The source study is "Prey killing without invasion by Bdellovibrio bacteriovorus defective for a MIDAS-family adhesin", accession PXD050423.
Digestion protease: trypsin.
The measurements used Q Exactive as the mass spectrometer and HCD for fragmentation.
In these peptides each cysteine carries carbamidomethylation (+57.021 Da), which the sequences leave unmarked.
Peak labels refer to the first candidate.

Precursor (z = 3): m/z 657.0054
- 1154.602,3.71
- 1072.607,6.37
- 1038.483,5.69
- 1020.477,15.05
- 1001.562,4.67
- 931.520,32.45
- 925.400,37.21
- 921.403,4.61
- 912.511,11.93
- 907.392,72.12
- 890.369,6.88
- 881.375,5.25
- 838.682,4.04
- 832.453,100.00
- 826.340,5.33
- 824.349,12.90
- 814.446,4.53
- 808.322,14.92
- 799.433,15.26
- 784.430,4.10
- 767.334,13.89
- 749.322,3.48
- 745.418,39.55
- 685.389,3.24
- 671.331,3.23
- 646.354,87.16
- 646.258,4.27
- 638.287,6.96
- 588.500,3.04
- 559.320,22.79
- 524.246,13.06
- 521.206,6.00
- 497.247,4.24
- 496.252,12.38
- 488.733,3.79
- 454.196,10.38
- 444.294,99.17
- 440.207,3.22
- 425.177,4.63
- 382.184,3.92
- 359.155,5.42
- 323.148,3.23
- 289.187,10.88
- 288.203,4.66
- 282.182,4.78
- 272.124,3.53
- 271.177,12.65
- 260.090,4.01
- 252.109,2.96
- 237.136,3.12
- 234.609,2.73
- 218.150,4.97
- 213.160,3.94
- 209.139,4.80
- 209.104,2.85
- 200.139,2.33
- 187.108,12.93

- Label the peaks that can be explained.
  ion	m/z
y2	288.203
y4	444.294
y5	559.320
y6	646.354
y7	745.418
y8	832.453
y9	931.520
b2	187.108
b5	524.246
b6	638.287
b7	767.334
b8	824.349
b9	925.400
b10	1038.483
y2-NH3	271.177
y8-H2O	814.446
b7-H2O	749.322
b9-H2O	907.392
b9-H2O^2	454.196
b10-H2O	1020.477
a5	496.252
AH internal	209.104
IV internal	213.160
HN internal	252.109
SDG internal	260.090
DGV internal	272.124
AHN internal	323.148
VSDG internal	359.155
SEAH internal	425.177

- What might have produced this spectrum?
  1) VSEAHNEGTIVSVSDGVIR (99%)

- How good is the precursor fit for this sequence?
  The deviation from the calculated m/z of 657.0044 is +1.6 ppm.